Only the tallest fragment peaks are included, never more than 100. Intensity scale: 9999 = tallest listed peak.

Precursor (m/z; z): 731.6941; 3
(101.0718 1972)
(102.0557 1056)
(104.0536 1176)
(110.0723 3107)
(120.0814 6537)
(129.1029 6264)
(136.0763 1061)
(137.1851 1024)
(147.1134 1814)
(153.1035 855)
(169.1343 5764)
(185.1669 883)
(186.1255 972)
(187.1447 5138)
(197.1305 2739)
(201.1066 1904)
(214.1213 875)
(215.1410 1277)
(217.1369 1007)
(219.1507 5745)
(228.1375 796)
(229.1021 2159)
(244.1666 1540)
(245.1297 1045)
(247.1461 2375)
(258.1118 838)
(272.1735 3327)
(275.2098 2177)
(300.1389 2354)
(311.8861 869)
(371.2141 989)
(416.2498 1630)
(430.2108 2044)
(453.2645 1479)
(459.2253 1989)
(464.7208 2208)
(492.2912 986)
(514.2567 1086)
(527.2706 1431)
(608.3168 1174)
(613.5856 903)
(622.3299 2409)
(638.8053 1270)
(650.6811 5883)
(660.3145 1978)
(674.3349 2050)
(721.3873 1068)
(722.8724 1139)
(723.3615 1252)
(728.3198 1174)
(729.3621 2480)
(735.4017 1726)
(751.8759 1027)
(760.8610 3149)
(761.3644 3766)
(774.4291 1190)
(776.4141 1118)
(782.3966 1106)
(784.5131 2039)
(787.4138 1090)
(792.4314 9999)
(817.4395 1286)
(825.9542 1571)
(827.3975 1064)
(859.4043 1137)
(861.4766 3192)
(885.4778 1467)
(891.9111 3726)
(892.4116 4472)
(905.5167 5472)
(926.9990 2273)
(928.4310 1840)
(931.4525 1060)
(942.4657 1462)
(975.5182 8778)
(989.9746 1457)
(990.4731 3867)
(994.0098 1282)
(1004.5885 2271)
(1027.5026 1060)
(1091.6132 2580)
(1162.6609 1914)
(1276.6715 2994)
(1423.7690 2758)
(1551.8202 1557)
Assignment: TIPVFDPFPDTGYGFTPATK with a sodium ion in place of a proton (+21.982 Da) (unlocalised) (tentative)
Measured neutral mass: 2192.060 Da
Ions assigned:
mz,ion
120.08,immonium F
129.10,y1-18
136.08,immonium Y
147.11,y1
187.14,a2
197.13,b2-18
215.14,b2
416.25,y4
638.81,y12^2+
660.31,y18^3+
721.39,y7
760.86,y14^2+
761.36,y14^2+ M+1
891.91,y16^2+
892.41,y16^2+ M+1
989.97,y18^2+

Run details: The sample comes from Acididesulfobacillus acetoxydans. Sample details: strain: DSM 29876; material: cells; medium: anoxic basal medium with glycerol and yeast extract; time: mid-exponential phase; treatment: nitrate as electron acceptor (20 mM nitrate). The proteins underwent trypsin digestion. The instrument was Orbitrap Exploris 480, and the fragmentation method was HCD.